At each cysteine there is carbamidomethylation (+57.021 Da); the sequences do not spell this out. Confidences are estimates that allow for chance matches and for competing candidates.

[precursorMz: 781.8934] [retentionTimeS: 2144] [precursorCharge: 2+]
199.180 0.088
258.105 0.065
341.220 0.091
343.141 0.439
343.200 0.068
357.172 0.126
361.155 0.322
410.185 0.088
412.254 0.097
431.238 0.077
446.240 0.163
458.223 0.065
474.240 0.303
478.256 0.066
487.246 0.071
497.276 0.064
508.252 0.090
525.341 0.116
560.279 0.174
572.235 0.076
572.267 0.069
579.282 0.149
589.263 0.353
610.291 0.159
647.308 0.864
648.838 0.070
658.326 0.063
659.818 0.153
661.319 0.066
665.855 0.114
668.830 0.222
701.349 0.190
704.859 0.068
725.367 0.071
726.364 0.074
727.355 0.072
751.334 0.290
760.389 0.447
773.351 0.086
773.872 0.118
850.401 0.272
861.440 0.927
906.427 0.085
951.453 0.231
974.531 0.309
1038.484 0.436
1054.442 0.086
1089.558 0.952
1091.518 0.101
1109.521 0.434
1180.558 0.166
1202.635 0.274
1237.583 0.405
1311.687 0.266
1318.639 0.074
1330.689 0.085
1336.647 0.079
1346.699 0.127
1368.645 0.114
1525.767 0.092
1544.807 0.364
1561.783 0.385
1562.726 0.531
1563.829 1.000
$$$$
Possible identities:
1. MTQIDLTLSENAAR, probability 65%
2. MTQLDLTLSENAAR, probability 35%
Ions assigned for the first candidate:
- b3-18, 343.141
- int. TQI, 343.200
- b3, 361.155
- y4, 431.238
- a4, 446.240
- int. TQID, 458.223
- b4, 474.240
- y5, 560.279
- b5-17, 572.235
- b5, 589.263
- y6, 647.308
- y12(2+), 665.855
- y7, 760.389
- y8, 861.440
- y9, 974.531
- y10, 1089.558
- y11, 1202.635
- y12, 1330.689
Probable second peptide in the scan: LLVGAASTVGDAGFER, charge 2, m/z 781.91; its peaks: y4 508.252, b6 525.341, y7 751.334, y8 850.401, y9 951.453, y10 1038.484, y11 1109.521, y12 1180.558, y13 1237.583, y14 1336.647

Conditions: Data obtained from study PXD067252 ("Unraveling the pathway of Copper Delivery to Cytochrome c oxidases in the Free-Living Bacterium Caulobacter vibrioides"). The sample originates from Caulobacter vibrioides NA1000. Recorded for this sample: strain: NA1000; material: whole cells. The peptides result from digestion with trypsin. The instrument in this experiment was timsTOF Pro.